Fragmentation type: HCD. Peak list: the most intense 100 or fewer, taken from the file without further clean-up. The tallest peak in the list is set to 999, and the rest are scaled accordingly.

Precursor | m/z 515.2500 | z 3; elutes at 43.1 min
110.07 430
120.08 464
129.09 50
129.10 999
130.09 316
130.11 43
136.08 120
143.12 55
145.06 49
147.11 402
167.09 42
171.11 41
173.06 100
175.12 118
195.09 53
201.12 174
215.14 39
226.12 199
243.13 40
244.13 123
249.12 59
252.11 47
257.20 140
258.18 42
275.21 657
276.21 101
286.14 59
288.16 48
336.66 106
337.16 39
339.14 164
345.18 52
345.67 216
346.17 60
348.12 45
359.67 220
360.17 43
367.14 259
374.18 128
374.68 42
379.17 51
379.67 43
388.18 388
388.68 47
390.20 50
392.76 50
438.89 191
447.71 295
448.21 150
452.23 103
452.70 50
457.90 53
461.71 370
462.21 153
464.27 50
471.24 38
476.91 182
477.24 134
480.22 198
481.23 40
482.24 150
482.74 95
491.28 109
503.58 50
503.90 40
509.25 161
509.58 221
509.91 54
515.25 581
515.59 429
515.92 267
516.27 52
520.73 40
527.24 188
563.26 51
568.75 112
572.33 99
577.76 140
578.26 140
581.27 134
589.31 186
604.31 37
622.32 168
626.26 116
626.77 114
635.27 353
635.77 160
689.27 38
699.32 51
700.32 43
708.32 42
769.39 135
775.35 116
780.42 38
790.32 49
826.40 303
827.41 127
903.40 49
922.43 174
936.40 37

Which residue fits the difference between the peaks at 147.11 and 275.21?
The match is lysine (K): gap 128.10, residue mass 128.09.

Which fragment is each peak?
147.11: y1 +K, 275.21: y2 +K, 491.28: y4 +TD, 622.32: y5 +M, 769.39: y6 +F, 826.40: y7 +G, 482.24: y8++ +H, 589.31: y10++ +LT, 438.89: y11+++ +H, 457.90: y12+++ +G, 476.91: y13+++ +G, 173.06: b2 +DG, 367.14: b4 +GH, 480.22: b5 +L, 581.27: b6 +T, 359.67: b7++ +H, 775.35: b8 +G, 388.18: b8++, 461.71: b9++ +F, 527.24: b10++ +M, 577.76: b11++ +T, 635.27: b12++ +D, 699.32: b13++ +K, 129.10: y1-H2O, 130.09: y1-NH3, 257.20: y2-H2O, 258.18: y2-NH3, 604.31: y5-H2O, 563.26: b6-H2O, 700.32: b7-H2O, 379.17: b8-H2O++, 452.70: b9-H2O++, 568.75: b11-H2O++, 626.26: b12-H2O++, 145.06: a2, 339.14: a4, 452.23: a5, 509.25: precursor-H2O+++, 515.25: precursor+++, 167.09: int. GH-CO, 195.09: int. GH, 215.14: int. LT, 244.13: int. DK, 252.11: int. GGH, 345.18: int. TDK, 348.12: int. MTD, 110.07: H immonium, 120.08: F immonium, 130.11: y1-H2O 13C, 276.21: y2 13C, 360.17: b7++ 13C, 379.67: b8-H2O++ 13C, 388.68: b8++ 13C, 462.21: b9++ 13C, 477.24: y13+++ 13C, 481.23: b5 13C, 482.74: y8++ 13C, 509.58: precursor-H2O+++ 13C, 509.91: precursor-H2O+++ 13C2, 515.59: precursor+++ 13C, 515.92: precursor+++ 13C2, 578.26: b11++ 13C, 626.77: b12-H2O++ 13C, 635.77: b12++ 13C, 827.41: y7 13C

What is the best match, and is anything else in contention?
DGGHLTHGFMTDKK (secure, 99%)